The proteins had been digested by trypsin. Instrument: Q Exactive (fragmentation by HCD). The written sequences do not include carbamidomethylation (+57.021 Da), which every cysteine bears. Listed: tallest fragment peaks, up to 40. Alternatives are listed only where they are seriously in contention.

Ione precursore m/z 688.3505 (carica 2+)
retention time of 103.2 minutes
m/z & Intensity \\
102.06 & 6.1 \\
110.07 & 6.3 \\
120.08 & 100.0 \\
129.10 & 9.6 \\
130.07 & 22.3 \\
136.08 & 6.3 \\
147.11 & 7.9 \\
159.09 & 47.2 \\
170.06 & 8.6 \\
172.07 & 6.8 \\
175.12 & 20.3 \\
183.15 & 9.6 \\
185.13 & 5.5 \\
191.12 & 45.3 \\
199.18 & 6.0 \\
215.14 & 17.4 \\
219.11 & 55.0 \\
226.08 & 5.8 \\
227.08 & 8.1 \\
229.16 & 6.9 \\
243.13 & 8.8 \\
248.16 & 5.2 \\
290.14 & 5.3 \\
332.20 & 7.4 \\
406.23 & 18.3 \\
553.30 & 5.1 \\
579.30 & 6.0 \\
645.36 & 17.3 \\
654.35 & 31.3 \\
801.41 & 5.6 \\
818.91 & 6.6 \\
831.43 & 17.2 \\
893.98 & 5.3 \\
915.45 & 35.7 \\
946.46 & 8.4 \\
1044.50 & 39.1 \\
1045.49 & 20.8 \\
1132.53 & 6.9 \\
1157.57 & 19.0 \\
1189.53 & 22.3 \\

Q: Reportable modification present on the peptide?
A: Negative.

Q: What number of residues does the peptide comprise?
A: A total of 12 residues.

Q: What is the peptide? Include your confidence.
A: FALENFTFSATK (0.99)

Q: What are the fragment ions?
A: 102.06 imm. E; 120.08 imm. F; 129.10 y1-H2O; 147.11 y1; 185.13 int(AL); 191.12 a2; 215.14 int(LE-CO); 219.11 b2; 243.13 int(LE); 248.16 y2; 332.20 b3; 406.23 y4; 553.30 y5; 579.30 y10²⁺; 654.35 y6; 801.41 y7; 915.45 y8; 1044.50 y9; 1157.57 y10